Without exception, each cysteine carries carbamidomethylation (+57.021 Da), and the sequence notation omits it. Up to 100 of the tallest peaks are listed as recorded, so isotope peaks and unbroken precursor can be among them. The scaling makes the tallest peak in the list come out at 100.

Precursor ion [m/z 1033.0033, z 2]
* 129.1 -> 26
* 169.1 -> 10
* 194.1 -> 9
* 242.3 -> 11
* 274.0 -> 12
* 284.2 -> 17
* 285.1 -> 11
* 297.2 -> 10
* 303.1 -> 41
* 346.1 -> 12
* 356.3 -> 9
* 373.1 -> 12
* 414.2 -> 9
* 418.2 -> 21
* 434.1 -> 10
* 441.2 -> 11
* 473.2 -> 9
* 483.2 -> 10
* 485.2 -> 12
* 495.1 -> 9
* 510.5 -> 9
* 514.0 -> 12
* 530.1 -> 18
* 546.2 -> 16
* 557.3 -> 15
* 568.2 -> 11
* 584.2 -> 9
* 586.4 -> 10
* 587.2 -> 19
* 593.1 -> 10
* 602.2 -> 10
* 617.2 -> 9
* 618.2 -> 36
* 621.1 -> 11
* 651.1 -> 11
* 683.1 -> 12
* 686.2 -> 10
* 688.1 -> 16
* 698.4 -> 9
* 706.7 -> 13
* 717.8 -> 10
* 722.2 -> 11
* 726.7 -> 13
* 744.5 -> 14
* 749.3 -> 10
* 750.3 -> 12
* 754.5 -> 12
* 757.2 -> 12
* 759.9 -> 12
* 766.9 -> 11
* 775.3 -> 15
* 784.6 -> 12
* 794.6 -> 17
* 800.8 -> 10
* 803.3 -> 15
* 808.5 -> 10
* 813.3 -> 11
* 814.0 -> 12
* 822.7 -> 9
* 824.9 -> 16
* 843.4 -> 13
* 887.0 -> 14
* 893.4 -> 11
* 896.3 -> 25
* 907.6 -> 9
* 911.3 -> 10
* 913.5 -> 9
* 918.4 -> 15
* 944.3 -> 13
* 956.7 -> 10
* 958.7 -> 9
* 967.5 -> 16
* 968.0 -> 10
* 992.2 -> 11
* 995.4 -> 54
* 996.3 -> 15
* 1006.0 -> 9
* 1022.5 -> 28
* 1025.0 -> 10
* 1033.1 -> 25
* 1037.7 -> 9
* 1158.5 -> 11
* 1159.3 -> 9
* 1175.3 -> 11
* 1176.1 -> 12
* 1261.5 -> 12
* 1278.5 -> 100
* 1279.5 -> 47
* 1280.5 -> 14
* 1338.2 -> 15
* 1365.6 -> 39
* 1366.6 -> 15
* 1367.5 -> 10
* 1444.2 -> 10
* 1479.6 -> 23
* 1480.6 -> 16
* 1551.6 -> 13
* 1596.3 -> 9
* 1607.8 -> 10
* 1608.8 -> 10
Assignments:
- 303.1: y3
- 418.2: y4
- 441.2: b4-NH3
- 568.2: b6-H2O
- 586.4: b6
- 618.2: y6
- 749.3: y7
- 896.3: y8
- 995.4: y9
- 996.3: y9 M+1
- 1261.5: y12-NH3
- 1278.5: y12
- 1279.5: y12 M+1
- 1365.6: y13
- 1366.6: y13 M+1
- 1479.6: y14
- 1480.6: y14 M+1
- 1607.8: y16
- 1608.8: y16 M+1
First choice: IKSEGANSPADVFMTVDAGR (confidence 98%)
Molecular formula: C87H141N25O31S
Bond coverage: 10 of 19
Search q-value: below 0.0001
Protein: Extracellular solute-binding protein, family 1 (Tery_3377, Q10Z45)
Position in protein: 76-95
Precursor neutral mass: 2063.992 Da
Order not shown by the fragments: I1-E4, G5-A6, P9-D11, T15-V16, A18-R20

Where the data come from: Species of origin: Trichodesmium erythraeum IMS101. Recorded for this sample: strain: IMS101. enzyme=trypsin. Measured on Orbitrap Fusion. Low-resolution MS/MS; allow 0.5 m/z on fragment masses.